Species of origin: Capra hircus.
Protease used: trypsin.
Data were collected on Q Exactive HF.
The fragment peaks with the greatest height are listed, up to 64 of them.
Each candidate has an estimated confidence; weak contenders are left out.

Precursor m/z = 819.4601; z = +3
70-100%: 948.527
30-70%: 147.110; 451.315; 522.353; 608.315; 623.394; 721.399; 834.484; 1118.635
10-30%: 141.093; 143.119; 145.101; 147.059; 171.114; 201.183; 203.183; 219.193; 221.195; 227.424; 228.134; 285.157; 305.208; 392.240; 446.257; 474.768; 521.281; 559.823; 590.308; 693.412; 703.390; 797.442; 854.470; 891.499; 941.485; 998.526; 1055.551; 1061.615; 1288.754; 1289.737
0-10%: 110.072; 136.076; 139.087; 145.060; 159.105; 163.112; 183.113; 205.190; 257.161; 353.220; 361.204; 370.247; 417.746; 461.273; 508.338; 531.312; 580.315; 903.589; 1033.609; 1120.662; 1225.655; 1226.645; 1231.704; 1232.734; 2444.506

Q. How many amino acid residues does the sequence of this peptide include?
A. 20 amino acid residues.

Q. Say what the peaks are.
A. 451.315 y1; 522.353 y2; 623.394 y3; 797.442 y4; 854.470 y5; 941.485 y6; 998.526 y7; 1055.551 y8; 1225.655 y10; 392.240 b1; 521.281 b2; 608.315 b3; 721.399 b4; 834.484 b5; 891.499 b6; 948.527 b7; 1061.615 b8; 1118.635 b9; 1231.704 b10; 1288.754 b11; 590.308 b3-H2O; 703.390 b4-H2O; 580.315 a3; 1033.609 a8; 145.060 int(GS); 171.114 int(LG); 228.134 int(LGG)

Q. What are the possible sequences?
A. [iTRAQ8plex]-SESILGGLGLGLGGSGC[Propionamide]TAK[iTRAQ8plex] (prob. 0.90)

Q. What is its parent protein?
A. NADP-dependent oxidoreductase domain-containing protein (LOC102170282, A0A452ELZ3), residues 91 to 110.

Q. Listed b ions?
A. b1, b2, b3, b4, b5, b6, b7, b8, b9, b10 and b11.

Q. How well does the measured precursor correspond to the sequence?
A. The deviation from the calculated m/z of 819.4595 is +0.8 ppm.

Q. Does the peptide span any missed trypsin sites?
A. Missed cleavages: none.